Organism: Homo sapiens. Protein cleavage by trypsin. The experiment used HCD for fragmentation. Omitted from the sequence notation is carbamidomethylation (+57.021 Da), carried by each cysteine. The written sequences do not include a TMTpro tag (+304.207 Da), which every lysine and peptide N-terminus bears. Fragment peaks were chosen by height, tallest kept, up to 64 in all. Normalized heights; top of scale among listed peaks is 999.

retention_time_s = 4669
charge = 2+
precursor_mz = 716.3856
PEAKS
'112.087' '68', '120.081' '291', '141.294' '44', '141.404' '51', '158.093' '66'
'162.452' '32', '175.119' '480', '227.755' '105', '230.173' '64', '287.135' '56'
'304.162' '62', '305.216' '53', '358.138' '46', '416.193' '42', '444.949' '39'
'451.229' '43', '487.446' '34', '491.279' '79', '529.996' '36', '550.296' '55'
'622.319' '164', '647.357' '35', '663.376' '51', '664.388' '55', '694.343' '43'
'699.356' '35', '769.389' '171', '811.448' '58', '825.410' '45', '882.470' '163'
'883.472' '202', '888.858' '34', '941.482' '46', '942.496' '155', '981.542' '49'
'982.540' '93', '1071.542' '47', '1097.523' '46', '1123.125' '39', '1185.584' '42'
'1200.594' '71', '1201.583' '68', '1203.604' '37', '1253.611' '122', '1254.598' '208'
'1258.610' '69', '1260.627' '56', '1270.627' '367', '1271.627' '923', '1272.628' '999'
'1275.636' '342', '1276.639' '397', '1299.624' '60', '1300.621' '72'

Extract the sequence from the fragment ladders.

With m/z 716.3856 and charge 2+, the precursor has a neutral mass of 1430.757 Da.

y-ion series, C-terminus onward, starting at 19.018 (water plus a proton):
y1 175.119: +156.101 = R
y2 304.162: +129.043 = E
y3 451.229: +147.067 = F
y4 550.296: +99.067 = V
y5 663.376: +113.080 = L/I
y7 941.482: +278.106 = perhaps D + Y, or F + M (order unknown)
Delta mass, final y ion to intact peptide (MH+): 490.28 = perhaps W, or A + D, or E + G, after taking off the terminal +304.21 (order unknown)

Beginning at a proton (1.007), read the b ions from the N-terminus:
b(n) 491.279: +490.272 = perhaps W, or A + D, or E + G, after taking off the terminal +304.21 (order unknown)
b(n) 622.319: +131.040 = M
b(n) 769.389: +147.070 = F
b(n) 882.470: +113.081 = L/I
b(n) 981.542: +99.072 = V
MH+ - H2O - last b ion: 432.21 = unidentified residues

So far the sequence reads <gap 490.272>MFLVFER, with masses in place of the unread parts. L = Leu or Ile.

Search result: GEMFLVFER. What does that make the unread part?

The gap of 490.272 is [TMTpro]-GE, calculated 490.271.
Peptide mass: 1430.755 Da (calculated).

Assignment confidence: 99%
Peak annotations: 175.119 [y1], 304.162 [y2], 451.229 [y3], 550.296 [y4], 663.376 [y5], 941.482 [y7], 491.279 [b2], 622.319 [b3], 769.389 [b4], 882.470 [b5], 981.542 [b6], 158.093 [y1-17], 287.135 [y2-17], 112.087 [immonium R-17], 120.081 [immonium F], 305.216 [whole tag]